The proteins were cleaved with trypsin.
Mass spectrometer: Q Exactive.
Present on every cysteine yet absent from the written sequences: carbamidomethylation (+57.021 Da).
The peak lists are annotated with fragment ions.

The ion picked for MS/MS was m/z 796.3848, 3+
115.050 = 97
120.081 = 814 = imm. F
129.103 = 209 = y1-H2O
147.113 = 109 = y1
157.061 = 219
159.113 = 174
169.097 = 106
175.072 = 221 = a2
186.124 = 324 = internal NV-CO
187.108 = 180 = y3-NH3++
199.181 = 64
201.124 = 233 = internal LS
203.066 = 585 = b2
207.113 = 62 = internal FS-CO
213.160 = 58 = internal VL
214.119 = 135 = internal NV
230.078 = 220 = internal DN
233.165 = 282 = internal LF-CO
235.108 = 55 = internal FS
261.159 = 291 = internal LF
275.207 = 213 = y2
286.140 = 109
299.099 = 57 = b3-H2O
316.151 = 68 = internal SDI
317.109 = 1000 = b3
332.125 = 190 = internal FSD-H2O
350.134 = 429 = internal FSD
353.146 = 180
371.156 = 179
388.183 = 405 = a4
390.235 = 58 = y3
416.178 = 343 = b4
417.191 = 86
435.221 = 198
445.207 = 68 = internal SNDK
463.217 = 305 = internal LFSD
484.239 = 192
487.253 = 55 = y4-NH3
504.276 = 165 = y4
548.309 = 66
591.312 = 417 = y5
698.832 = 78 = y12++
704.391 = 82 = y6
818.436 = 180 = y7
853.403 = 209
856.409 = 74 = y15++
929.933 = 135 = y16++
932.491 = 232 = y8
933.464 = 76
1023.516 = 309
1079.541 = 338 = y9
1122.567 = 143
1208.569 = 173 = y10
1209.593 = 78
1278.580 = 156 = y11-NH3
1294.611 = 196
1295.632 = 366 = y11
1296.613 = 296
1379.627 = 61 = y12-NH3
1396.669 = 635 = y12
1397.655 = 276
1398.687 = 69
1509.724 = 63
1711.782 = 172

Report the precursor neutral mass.
2386.133 Da [(m/z − 1.00728) × 3].

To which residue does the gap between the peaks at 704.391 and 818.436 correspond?
Subtraction gives 114.045, which matches the residue mass of asparagine (N) (114.043).

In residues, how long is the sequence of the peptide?
Length: 21 residues.

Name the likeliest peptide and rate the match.
SDNVLFSDITSEFNNLSNDKK (almost certain)

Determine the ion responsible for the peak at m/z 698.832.
m/z 698.832 is labelled y12++, which refers to the last 12 residues (TSEFNNLSNDKK), charge 2+.

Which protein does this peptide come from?
Family 1 extracellular solute-binding protein (TPE_2451, S5ZWW4, Treponema pedis), residues 209 to 229.

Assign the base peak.
You are looking at b3 at m/z 317.109, which corresponds to the first 3 residues (SDN), charge 1+.